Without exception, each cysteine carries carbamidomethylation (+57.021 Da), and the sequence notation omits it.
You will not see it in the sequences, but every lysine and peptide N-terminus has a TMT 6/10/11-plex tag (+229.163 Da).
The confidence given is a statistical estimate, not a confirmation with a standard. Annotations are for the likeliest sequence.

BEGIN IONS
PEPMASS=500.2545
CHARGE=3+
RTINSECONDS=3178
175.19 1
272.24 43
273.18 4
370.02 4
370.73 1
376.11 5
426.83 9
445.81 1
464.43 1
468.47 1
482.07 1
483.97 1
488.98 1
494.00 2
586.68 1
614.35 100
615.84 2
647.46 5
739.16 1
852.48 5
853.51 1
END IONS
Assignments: 175.19 [y1] | 272.24 [y2] | 647.46 [y5] | 852.48 [b5] | 426.83 [b5²⁺] | 614.35 [b8²⁺] | 853.51 [b5+i]
Best match: NEHEIPYDPR 90%
Modified residues: only the fixed ones; Elemental formula: C63[13C]4H100N17[15N]O21; Monoisotopic mass: 1497.7415 Da; Matched intensity: 86%; Bonds covered: 3 of 9; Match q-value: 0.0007; Organism: Paratrimastix pyriformis; Residues the ladder does not order: N1-I5, P6-D8

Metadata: The sample was obtained from Paratrimastix pyriformis. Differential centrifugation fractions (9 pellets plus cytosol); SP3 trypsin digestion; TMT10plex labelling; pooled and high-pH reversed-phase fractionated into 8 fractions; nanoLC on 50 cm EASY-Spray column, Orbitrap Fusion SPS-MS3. Recorded for this sample: material: cells; tmt channels: differential centrifugation subcellular fractions (LOPIT). The peptides result from digestion with trypsin. These are CID spectra acquired on Orbitrap Fusion. Fragment tolerance: 0.5 m/z.